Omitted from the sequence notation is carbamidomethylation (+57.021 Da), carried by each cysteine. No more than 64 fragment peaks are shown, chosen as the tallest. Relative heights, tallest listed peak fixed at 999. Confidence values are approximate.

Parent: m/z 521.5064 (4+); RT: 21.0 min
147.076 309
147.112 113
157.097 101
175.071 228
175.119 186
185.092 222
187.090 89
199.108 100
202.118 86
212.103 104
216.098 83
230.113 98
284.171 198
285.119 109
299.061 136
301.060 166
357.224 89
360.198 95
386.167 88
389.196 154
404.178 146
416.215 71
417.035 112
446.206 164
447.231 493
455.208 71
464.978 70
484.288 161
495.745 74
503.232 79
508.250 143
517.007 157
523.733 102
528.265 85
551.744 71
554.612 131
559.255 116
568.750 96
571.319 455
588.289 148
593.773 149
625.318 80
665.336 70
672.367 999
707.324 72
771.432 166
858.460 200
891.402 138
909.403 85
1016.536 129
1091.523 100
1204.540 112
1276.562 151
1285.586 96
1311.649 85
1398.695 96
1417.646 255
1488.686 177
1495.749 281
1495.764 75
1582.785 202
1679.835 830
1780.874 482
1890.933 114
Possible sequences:
1. SSQTPSPSHSASASVTSSLHK, probability 99%
Chemical formula: C85H139N27O34
Monoisotopic mass: 2081.9978 Da
Mass error: -0.6 ppm
Observed mass: 2081.996 Da
Residues the ladder does not order: S8-H9, S10-A11, S12-A13, S18-L19
Peaks accounted for:
147.08	a2
147.11	y1
157.10	int. PS-CO
175.07	b2
185.09	int. PS
199.11	int. TP
202.12	int. QT-CO
212.10	int. QT-H2O
216.10	int. SQ
230.11	int. QT
284.17	y2
285.12	b3-H2O
386.17	b4-H2O
404.18	b4
446.21	b9-H2O++
455.21	b9++
484.29	y4
517.01	p-H2O++++
528.27	y16+++
568.75	b12-H2O++
571.32	y5
672.37	y6
771.43	y7
858.46	y8
891.40	b9-H2O
909.40	b9
1016.54	y10
1398.70	y14
1495.75	y15
1582.79	y16
1679.84	y17
1780.87	y18
1890.93	y19-H2O

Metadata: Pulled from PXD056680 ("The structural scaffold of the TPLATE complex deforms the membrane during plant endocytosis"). Organism(s): Arabidopsis thaliana. The sample was digested using trypsin. Ion dissociation was performed by HCD.